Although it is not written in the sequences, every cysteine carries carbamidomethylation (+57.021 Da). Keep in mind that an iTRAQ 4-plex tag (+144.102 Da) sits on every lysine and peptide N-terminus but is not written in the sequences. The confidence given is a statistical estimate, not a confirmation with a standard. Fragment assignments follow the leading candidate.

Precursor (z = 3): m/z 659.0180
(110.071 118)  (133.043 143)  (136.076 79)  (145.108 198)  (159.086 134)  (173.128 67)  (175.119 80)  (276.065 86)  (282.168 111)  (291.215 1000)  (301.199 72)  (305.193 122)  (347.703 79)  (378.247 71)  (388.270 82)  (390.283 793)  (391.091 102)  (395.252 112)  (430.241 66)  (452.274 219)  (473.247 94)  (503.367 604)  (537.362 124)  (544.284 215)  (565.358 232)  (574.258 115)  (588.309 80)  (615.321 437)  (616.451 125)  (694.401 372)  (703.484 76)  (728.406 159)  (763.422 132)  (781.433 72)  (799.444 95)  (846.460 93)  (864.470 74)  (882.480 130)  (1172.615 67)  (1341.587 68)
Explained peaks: [(110.071, "immonium H"), (133.043, "immonium C(cam)"), (145.108, "tag ion"), (276.065, "int CD"), (282.168, "b1"), (291.215, "y1"), (347.703, "b5^2"), (390.283, "y2"), (391.091, "int CDD"), (395.252, "b2"), (452.274, "b3"), (503.367, "y3"), (537.362, "a4"), (565.358, "b4"), (616.451, "y4"), (694.401, "b5"), (703.484, "y5"), (763.422, "b6-H2O"), (781.433, "b6"), (864.470, "b7-H2O"), (882.480, "b7"), (1341.587, "b11-H2O")]
Proposed peptides:
1) HLGLESTCDDSIIVK, probability 99%
Precursor error: -0.7 ppm
Protein match: Hexokinase-2 (Hk2, O08528)
Protein positions: 806-820
Organism: Mus musculus
Measured neutral mass: 1974.032 Da
Residues the ladder does not order: C8-D10

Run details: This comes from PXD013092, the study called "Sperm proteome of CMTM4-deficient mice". Species: Mus musculus. Recorded for this sample: material: sperm; itraq mix: Cmtm4 knockout and wild type. Digested with trypsin. The data come from Q Exactive.